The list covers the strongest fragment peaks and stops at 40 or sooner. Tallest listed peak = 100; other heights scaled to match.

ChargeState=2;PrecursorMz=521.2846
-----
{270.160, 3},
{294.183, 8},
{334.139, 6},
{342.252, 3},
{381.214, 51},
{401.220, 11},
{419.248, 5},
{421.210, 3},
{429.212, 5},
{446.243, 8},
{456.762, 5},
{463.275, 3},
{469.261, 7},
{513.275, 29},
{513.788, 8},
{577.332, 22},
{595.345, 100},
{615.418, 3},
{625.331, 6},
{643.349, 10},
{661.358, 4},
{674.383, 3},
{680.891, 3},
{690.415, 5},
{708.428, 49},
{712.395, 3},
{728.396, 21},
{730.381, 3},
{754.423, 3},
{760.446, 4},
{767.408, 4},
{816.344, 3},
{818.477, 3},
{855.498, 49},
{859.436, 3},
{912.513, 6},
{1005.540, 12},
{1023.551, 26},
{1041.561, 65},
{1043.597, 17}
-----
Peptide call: EGFLK(+86.04)SFK (confidence 90%)
Modified residues: hydroxyisobutyrylation on K5; Molecular formula: C50H76N10O14; Share of listed intensity explained: 67%; Bond coverage: 6 of 7; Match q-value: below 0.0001; From protein: Mitochondrial inner membrane protein OXA1L (Oxa1l, Q8BGA9); Residues: 354-361; Neutral mass: 1040.555 Da; Residues whose order the peaks leave open: F7-K8
Assigned peaks:
294.18: y2
381.21: y3
595.35: y4
708.43: y5
855.50: y6
912.51: y7
456.76: y7^2
334.14: b3
661.36: b5
577.33: y4-18
690.42: y5-18
419.25: y6-18^2
429.21: b4-18
643.35: b5-18
730.38: b6-18
1041.56: precursor

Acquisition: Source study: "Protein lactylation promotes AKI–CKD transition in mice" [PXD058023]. The analysed material came from Mus musculus. Sample details: material: kidney. Protein digestion was performed with trypsin. MS used: timsTOF Pro. Note that fragments of known charge are reported as if singly charged.